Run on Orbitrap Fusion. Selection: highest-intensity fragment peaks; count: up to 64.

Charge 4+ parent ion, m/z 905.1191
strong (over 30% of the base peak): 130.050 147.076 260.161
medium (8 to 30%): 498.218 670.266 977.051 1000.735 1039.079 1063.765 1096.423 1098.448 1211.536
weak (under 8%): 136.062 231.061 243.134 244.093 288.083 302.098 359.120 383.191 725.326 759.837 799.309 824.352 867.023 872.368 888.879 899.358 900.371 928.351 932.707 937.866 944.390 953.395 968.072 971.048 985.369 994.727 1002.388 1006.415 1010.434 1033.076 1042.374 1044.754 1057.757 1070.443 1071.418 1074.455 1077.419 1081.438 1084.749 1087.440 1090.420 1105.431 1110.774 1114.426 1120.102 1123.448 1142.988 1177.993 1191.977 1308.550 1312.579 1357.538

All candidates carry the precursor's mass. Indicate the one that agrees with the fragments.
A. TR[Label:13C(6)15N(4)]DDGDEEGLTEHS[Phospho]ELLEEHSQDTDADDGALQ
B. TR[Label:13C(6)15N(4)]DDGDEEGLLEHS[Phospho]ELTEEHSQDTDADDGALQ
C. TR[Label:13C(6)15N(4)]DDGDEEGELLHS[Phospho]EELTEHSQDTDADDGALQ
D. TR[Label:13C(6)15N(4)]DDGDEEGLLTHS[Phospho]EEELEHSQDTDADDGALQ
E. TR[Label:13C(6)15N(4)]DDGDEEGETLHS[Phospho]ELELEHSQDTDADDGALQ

Candidate D. Totals of matched b and y ions: 19 for A, 18 for B, 17 for C, 23 for D and 20 for E.

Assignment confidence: high, 98%
Peak identities: y1-NH3 130.050 | y1 147.076 | int(DD) 231.061 | y2-NH3 243.134 | int(QD) 244.093 | y2 260.161 | int(DDG) 288.083 | int(GDE) 302.098 | int(ADDG) 359.120 | b3 383.191 | b4 498.218 | b6 670.266 | b13++ 725.326 | b14-H3PO4++ 759.837 | b7 799.309 | b15-H3PO4++ 824.352 | y16++ 872.368 | b16-H3PO4++ 888.879 | b8 928.351 | b16++ 937.866 | b17-H3PO4++ 953.395 | b25+++ 977.051 | b9 985.369 | b26+++ 1000.735 | b17++ 1002.388 | b27+++ 1039.079 | b19-H3PO4++ 1074.455 | b28+++ 1077.419 | b10-NH3 1081.438 | b29+++ 1096.423 | b10 1098.448 | b30+++ 1120.102 | b19++ 1123.448 | b20-H3PO4++ 1142.988 | b20++ 1191.977 | b11 1211.536 | b12 1312.579